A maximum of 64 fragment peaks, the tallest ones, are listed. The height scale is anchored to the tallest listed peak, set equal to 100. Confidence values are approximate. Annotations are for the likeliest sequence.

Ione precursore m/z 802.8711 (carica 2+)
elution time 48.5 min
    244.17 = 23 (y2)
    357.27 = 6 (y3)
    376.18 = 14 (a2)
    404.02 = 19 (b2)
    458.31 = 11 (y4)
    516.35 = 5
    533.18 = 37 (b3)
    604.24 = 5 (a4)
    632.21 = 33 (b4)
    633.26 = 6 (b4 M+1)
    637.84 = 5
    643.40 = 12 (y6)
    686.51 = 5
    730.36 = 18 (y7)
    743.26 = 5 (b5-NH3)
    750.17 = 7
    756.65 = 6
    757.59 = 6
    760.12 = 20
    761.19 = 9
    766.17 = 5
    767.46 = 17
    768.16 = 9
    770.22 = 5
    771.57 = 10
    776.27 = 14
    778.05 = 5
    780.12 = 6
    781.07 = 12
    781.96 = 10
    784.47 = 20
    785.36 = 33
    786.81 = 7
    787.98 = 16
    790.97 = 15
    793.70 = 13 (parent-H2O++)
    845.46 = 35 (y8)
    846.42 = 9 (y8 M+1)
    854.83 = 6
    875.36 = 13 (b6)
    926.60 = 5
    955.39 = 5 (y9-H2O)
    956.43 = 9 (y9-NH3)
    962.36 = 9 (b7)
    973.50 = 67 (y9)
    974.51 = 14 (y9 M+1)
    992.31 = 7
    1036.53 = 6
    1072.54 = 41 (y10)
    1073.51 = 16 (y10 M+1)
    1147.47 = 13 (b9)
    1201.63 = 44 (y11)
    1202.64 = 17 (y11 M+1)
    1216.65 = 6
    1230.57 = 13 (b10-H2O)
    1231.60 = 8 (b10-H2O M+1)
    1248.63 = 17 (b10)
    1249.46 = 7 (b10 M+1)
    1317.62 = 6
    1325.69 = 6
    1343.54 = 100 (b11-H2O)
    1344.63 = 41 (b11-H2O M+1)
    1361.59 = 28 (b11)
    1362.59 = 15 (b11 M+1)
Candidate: (+57.02)-C(+57.02)WEVQDSGQTIPK (prob. 70%)

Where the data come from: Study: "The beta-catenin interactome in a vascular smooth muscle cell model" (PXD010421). The sample analysed here came from Rattus norvegicus. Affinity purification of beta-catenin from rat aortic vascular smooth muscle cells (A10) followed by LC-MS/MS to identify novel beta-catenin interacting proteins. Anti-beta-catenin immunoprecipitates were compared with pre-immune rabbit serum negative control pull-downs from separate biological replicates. Digestion enzyme: trypsin. Recorded with CID fragmentation (instrument: LTQ Orbitrap Elite). Fragment masses are of low resolution, good to about 0.5 m/z.